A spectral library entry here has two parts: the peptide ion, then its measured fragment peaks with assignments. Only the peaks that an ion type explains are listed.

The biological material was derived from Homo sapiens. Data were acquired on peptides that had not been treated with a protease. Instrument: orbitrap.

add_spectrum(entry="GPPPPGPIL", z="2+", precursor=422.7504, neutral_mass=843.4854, mz=np.array([70.066, 86.097, 127.086, 132.102, 155.081, 183.149, 195.113, 211.144, 252.134, 321.193, 342.238, 349.187, 365.219, 446.238, 462.270, 496.311, 503.260, 559.321, 582.301, 593.362, 600.311, 690.415, 713.401]), ab=np.array([100, 75, 23, 21, 25, 3, 2, 2, 11, 3, 2, 13, 2, 3, 2, 7, 93, 5, 2, 15, 3, 7, 5]), ion=["imm. P", "imm. L/I", "a2", "y1", "b2", "internal-PI-CO", "internal-PP", "internal-PI", "b3", "a4", "y3", "b4", "internal-PGPI", "b5", "internal-PPGPI", "y5", "b6", "internal-PPPGPI", "b7-H2O", "y6", "b7", "y7", "b8"])
Match probability: 99%

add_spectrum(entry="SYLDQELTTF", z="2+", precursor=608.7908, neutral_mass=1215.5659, mz=np.array([84.045, 86.097, 101.071, 102.055, 120.081, 136.076, 166.086, 175.107, 185.092, 197.128, 201.124, 203.102, 215.139, 223.108, 229.118, 243.133, 244.094, 249.123, 251.102, 258.108, 267.133, 357.175, 364.188, 368.181, 371.195, 373.136, 392.185, 479.215, 486.217, 718.306, 736.310]), ab=np.array([3, 53, 6, 3, 78, 30, 81, 11, 3, 3, 2, 20, 2, 100, 3, 2, 12, 10, 41, 9, 55, 8, 4, 4, 8, 17, 3, 4, 18, 6, 11]), ion=["imm. E-H2O", "imm. L/I", "imm. Q", "imm. E", "imm. F", "imm. Y", "y1", "internal-TT-CO", "internal-TT-H2O", "internal-LT-H2O", "internal-LD-CO", "internal-TT", "internal-LT", "a2", "internal-LD", "internal-EL", "internal-DQ", "y2-H2O", "b2", "internal-QE", "y2", "internal-LDQ", "b3", "y3", "internal-QEL", "internal-DQE", "internal-YLD", "b4", "internal-LDQE", "b6-H2O", "b6"])
Match probability: 99%

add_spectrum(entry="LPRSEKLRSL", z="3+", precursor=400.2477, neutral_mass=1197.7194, mz=np.array([84.081, 86.097, 375.234, 470.234, 488.319, 494.797, 534.320, 598.329, 616.413, 832.486, 1068.615, 1085.640, 1198.730]), ab=np.array([2, 21, 2, 1, 5, 2, 2, 2, 1, 1, 10, 100, 17]), ion=["imm. K-NH3", "imm. L/I", "y3", "internal-PRSE", "y4", "y8²⁺", "b9²⁺", "internal-PRSEK", "y5", "y7", "y9-NH3", "y9", "precursor"])
Match probability: 99%